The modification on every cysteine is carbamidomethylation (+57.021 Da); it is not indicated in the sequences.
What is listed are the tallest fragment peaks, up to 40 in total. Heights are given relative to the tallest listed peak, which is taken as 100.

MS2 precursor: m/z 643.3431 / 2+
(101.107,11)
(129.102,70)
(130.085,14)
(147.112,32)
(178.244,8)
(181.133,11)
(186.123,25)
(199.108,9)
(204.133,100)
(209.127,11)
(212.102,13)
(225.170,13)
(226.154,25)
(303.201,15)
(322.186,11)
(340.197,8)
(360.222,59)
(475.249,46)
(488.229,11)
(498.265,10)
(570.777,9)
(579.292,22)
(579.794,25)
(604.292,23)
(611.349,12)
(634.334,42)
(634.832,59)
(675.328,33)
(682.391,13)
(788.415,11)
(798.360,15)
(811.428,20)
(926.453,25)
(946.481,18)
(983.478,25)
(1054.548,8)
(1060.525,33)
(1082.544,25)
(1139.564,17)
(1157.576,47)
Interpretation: KPNGTLAEN[Deamidated]GVGK
Assignment confidence: 0.99
Mods: deamidation on N9
Theoretical neutral mass: 1284.6674 Da
Precursor error: +3.3 ppm
Intensity explained: 93%
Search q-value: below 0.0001
Observed mass: 1284.672 Da
Residues whose order the peaks leave open: G4-T5
Ions assigned: 147.112 y1, 204.133 y2, 303.201 y3, 360.222 y4, 475.249 y5, 604.292 y6, 675.328 y7, 788.415 y8, 946.481 y10, 1060.525 y11, 1157.576 y12, 579.292 y12++, 226.154 b2, 340.197 b3, 498.265 b5, 611.349 b6, 682.391 b7, 811.428 b8, 926.453 b9, 983.478 b10, 1082.544 b11, 1139.564 b12, 129.102 y1-H2O, 130.085 y1-NH3, 186.123 y2-H2O, 570.777 y12-NH3++, 209.127 b2-NH3, 322.186 b3-H2O, 101.107 a1, 1054.548 a11, 634.334 p-H2O++, 212.102 internal-PN, 579.794 y12++ iso1, 634.832 p-H2O++ iso1

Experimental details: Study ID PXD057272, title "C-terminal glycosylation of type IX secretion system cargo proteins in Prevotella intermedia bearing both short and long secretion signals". The specimen is from Prevotella intermedia ATCC 25611 = DSM 20706. Experimental condition: strain: ATCC 25611; medium: brain-heart infusion and tryptic soy broth with hemin, vitamin K and cysteine; time: 24 h growth. The proteins had been digested by trypsin. For these measurements the instrument was Orbitrap Fusion Lumos.